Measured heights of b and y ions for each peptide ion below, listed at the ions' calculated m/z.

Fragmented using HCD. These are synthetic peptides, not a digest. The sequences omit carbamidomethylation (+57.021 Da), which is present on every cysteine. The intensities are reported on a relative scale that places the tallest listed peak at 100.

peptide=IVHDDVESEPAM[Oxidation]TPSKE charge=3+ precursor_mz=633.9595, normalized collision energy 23
- m/z 148.06 | ab 3 | assignment y1
- m/z 213.16 | ab 1 | assignment b2
- m/z 276.16 | ab 2 | assignment y2
- m/z 354.67 | ab 2 | assignment y6^2+
- m/z 404.70 | ab 5 | assignment b7^2+
- m/z 438.71 | ab 100 | assignment y8^2+
- m/z 448.21 | ab 4 | assignment b8^2+
- m/z 460.24 | ab 12 | assignment y4
- m/z 503.23 | ab 2 | assignment y9^2+
- m/z 512.73 | ab 7 | assignment b9^2+
- m/z 546.75 | ab 2 | assignment y10^2+
- m/z 561.29 | ab 9 | assignment y5
- m/z 580.27 | ab 4 | assignment b5
- m/z 596.78 | ab 2 | assignment b11^2+
- m/z 679.34 | ab 13 | assignment b6
- m/z 708.32 | ab 10 | assignment y6
- m/z 720.82 | ab 2 | assignment b13^2+
- m/z 779.36 | ab 6 | assignment y7
- m/z 808.38 | ab 21 | assignment b7
- m/z 876.41 | ab 70 | assignment y8
- m/z 895.42 | ab 14 | assignment b8
- m/z 1005.46 | ab 2 | assignment y9
- m/z 1024.46 | ab 28 | assignment b9
- m/z 1092.49 | ab 3 | assignment y10

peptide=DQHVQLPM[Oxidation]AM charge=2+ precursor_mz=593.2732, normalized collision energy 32
- m/z 150.06 | ab 61 | assignment y1
- m/z 221.10 | ab 34 | assignment y2
- m/z 368.13 | ab 11 | assignment y3
- m/z 381.15 | ab 35 | assignment b3
- m/z 409.71 | ab 38 | assignment b7^2+
- m/z 465.18 | ab 54 | assignment y4
- m/z 480.22 | ab 35 | assignment b4
- m/z 608.28 | ab 60 | assignment b5
- m/z 721.36 | ab 100 | assignment b6
- m/z 965.45 | ab 13 | assignment b8

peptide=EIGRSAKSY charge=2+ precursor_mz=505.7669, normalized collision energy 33
- m/z 182.08 | ab 86 | assignment y1
- m/z 243.13 | ab 4 | assignment b2
- m/z 269.11 | ab 80 | assignment y2
- m/z 371.71 | ab 4 | assignment b7^2+
- m/z 384.70 | ab 4 | assignment y7^2+
- m/z 397.21 | ab 42 | assignment y3
- m/z 415.23 | ab 80 | assignment b8^2+
- m/z 441.25 | ab 16 | assignment y8^2+
- m/z 456.26 | ab 6 | assignment b4
- m/z 543.29 | ab 6 | assignment b5
- m/z 614.33 | ab 21 | assignment b6
- m/z 742.42 | ab 100 | assignment b7
- m/z 768.40 | ab 58 | assignment y7
- m/z 829.45 | ab 10 | assignment b8
- m/z 881.48 | ab 3 | assignment y8

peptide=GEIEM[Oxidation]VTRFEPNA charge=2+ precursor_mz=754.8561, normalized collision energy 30
- m/z 187.07 | ab 18 | assignment b2
- m/z 204.10 | ab 15 | assignment y2
- m/z 300.16 | ab 7 | assignment b3
- m/z 301.15 | ab 100 | assignment y3
- m/z 429.20 | ab 5 | assignment b4
- m/z 430.19 | ab 2 | assignment y4
- m/z 576.23 | ab 3 | assignment b5
- m/z 653.31 | ab 4 | assignment b11^2+
- m/z 675.30 | ab 3 | assignment b6
- m/z 733.36 | ab 8 | assignment y6
- m/z 834.41 | ab 19 | assignment y7
- m/z 932.45 | ab 9 | assignment b8
- m/z 933.48 | ab 16 | assignment y8
- m/z 1079.52 | ab 5 | assignment b9
- m/z 1080.51 | ab 14 | assignment y9
- m/z 1208.56 | ab 48 | assignment b10
- m/z 1209.56 | ab 44 | assignment y10

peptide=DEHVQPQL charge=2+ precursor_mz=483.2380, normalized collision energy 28
- m/z 132.10 | ab 13 | assignment y1
- m/z 260.16 | ab 3 | assignment y2
- m/z 305.14 | ab 5 | assignment b5^2+
- m/z 353.66 | ab 10 | assignment b6^2+
- m/z 357.21 | ab 24 | assignment y3
- m/z 382.14 | ab 23 | assignment b3
- m/z 417.69 | ab 5 | assignment b7^2+
- m/z 481.20 | ab 30 | assignment b4
- m/z 609.26 | ab 100 | assignment b5
- m/z 706.32 | ab 6 | assignment b6
- m/z 834.37 | ab 14 | assignment b7

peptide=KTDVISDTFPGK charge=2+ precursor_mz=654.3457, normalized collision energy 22
- m/z 147.11 | ab 3 | assignment y1
- m/z 204.13 | ab 4 | assignment y2
- m/z 230.15 | ab 17 | assignment b2
- m/z 301.19 | ab 100 | assignment y3
- m/z 345.18 | ab 16 | assignment b3
- m/z 444.25 | ab 25 | assignment b4
- m/z 448.26 | ab 5 | assignment y4
- m/z 549.30 | ab 51 | assignment y5
- m/z 557.33 | ab 24 | assignment b5
- m/z 644.36 | ab 3 | assignment b6
- m/z 664.33 | ab 4 | assignment y6
- m/z 751.36 | ab 41 | assignment y7
- m/z 759.39 | ab 41 | assignment b7
- m/z 860.44 | ab 4 | assignment b8
- m/z 864.45 | ab 44 | assignment y8
- m/z 963.51 | ab 21 | assignment y9
- m/z 1007.50 | ab 74 | assignment b9
- m/z 1078.54 | ab 31 | assignment y10
- m/z 1161.58 | ab 5 | assignment b11
- m/z 1179.59 | ab 80 | assignment y11

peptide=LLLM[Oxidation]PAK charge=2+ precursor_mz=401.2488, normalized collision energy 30
- m/z 147.11 | ab 9 | assignment y1
- m/z 218.15 | ab 5 | assignment y2
- m/z 227.18 | ab 20 | assignment b2
- m/z 288.16 | ab 2 | assignment y5^2+
- m/z 315.20 | ab 100 | assignment y3
- m/z 340.26 | ab 2 | assignment b3
- m/z 344.71 | ab 2 | assignment y6^2+
- m/z 462.24 | ab 14 | assignment y4
- m/z 575.32 | ab 56 | assignment y5
- m/z 688.41 | ab 25 | assignment y6

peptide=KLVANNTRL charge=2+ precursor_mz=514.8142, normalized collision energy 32
- m/z 132.10 | ab 4 | assignment y1
- m/z 242.19 | ab 7 | assignment b2
- m/z 341.25 | ab 5 | assignment b3
- m/z 389.25 | ab 3 | assignment y3
- m/z 503.29 | ab 4 | assignment y4
- m/z 617.34 | ab 14 | assignment y5
- m/z 688.37 | ab 59 | assignment y6
- m/z 787.44 | ab 100 | assignment y7
- m/z 900.53 | ab 50 | assignment y8

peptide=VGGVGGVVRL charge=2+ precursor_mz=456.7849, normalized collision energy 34
- m/z 157.10 | ab 25 | assignment b2
- m/z 214.12 | ab 48 | assignment b3
- m/z 288.20 | ab 3 | assignment y2
- m/z 313.19 | ab 5 | assignment b4
- m/z 387.27 | ab 6 | assignment y3
- m/z 427.23 | ab 1 | assignment b6
- m/z 486.34 | ab 3 | assignment y4
- m/z 543.36 | ab 16 | assignment y5
- m/z 600.38 | ab 100 | assignment y6
- m/z 699.45 | ab 7 | assignment y7
- m/z 756.47 | ab 19 | assignment y8
- m/z 813.49 | ab 47 | assignment y9

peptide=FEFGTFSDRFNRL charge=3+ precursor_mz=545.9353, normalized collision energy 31
- m/z 132.10 | ab 1 | assignment y1
- m/z 277.12 | ab 22 | assignment b2
- m/z 353.21 | ab 7 | assignment y5^2+
- m/z 454.24 | ab 2 | assignment y7^2+
- m/z 527.78 | ab 4 | assignment y8^2+
- m/z 578.30 | ab 4 | assignment y9^2+
- m/z 606.81 | ab 30 | assignment y10^2+
- m/z 680.34 | ab 100 | assignment y11^2+
- m/z 744.87 | ab 21 | assignment y12^2+

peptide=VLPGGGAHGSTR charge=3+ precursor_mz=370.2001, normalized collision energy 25
- m/z 175.12 | ab 1 | assignment y1
- m/z 213.16 | ab 12 | assignment b2
- m/z 279.14 | ab 4 | assignment y5^2+
- m/z 343.17 | ab 2 | assignment y7^2+
- m/z 363.20 | ab 2 | assignment y3
- m/z 371.68 | ab 12 | assignment y8^2+
- m/z 400.19 | ab 43 | assignment y9^2+
- m/z 420.22 | ab 16 | assignment y4
- m/z 448.72 | ab 100 | assignment y10^2+
- m/z 557.28 | ab 9 | assignment y5
- m/z 628.32 | ab 1 | assignment y6
- m/z 685.34 | ab 2 | assignment y7
- m/z 742.36 | ab 5 | assignment y8
- m/z 799.38 | ab 14 | assignment y9

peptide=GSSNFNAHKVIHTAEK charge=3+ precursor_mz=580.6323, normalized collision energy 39
- m/z 145.06 | ab 61 | assignment b2
- m/z 147.11 | ab 100 | assignment y1
- m/z 276.16 | ab 44 | assignment y2
- m/z 293.15 | ab 16 | assignment y5^2+
- m/z 347.19 | ab 65 | assignment y3
- m/z 448.24 | ab 90 | assignment y4
- m/z 493.20 | ab 7 | assignment b5
- m/z 531.81 | ab 27 | assignment y9^2+
- m/z 578.30 | ab 9 | assignment b11^2+
- m/z 585.30 | ab 88 | assignment y5
- m/z 624.35 | ab 21 | assignment y11^2+
- m/z 678.28 | ab 9 | assignment b7
- m/z 697.35 | ab 10 | assignment b13^2+
- m/z 697.88 | ab 40 | assignment y12^2+
- m/z 698.38 | ab 95 | assignment y6
- m/z 754.90 | ab 17 | assignment y13^2+
- m/z 797.45 | ab 62 | assignment y7
- m/z 925.55 | ab 48 | assignment y8
- m/z 1062.61 | ab 21 | assignment y9
- m/z 1133.64 | ab 10 | assignment y10